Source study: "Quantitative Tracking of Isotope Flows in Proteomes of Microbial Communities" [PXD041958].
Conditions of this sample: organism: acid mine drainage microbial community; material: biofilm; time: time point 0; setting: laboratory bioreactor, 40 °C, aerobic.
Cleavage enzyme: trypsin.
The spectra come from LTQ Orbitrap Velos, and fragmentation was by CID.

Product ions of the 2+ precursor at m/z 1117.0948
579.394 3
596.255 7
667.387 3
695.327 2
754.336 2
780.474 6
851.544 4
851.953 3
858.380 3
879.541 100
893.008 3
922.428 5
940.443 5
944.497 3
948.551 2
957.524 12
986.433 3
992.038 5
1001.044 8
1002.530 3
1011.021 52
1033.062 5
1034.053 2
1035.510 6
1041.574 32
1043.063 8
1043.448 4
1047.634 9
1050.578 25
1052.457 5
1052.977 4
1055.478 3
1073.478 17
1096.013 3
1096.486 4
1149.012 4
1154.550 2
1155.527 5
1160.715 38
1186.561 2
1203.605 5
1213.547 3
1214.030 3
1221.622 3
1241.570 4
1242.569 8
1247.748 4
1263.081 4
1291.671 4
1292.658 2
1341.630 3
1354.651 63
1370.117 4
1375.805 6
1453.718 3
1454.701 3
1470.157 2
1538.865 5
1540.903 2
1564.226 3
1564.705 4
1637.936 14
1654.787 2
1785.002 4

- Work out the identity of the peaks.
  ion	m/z
y5	596.255
y6	695.327
y7	858.380
y9	1073.478
y10	1186.561
y12	1354.651
y13	1453.718
y15	1654.787
y18(2+)	1011.021
b5	579.394
b7	780.474
b8	879.541
b10	1047.634
b11	1160.715
b12	1247.748
b13	1375.805
b14	1538.865
b15	1637.936
b16	1785.002
b16(2+)	893.008
b17(2+)	957.524
b18(2+)	1001.044
b19(2+)	1050.578
b18-H2O(2+)	992.038
b19-H2O(2+)	1041.574
a8	851.544
internal PLRSNV	667.387

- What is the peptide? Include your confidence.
  VLPLRSNVPAISQYVFESVD (prob. 99%)

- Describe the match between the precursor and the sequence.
  Calculated m/z: 1117.0968; error: -1.8 ppm.

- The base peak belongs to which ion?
  Identity of m/z 879.541: b8 - the first 8 residues (VLPLRSNV), charge 1+.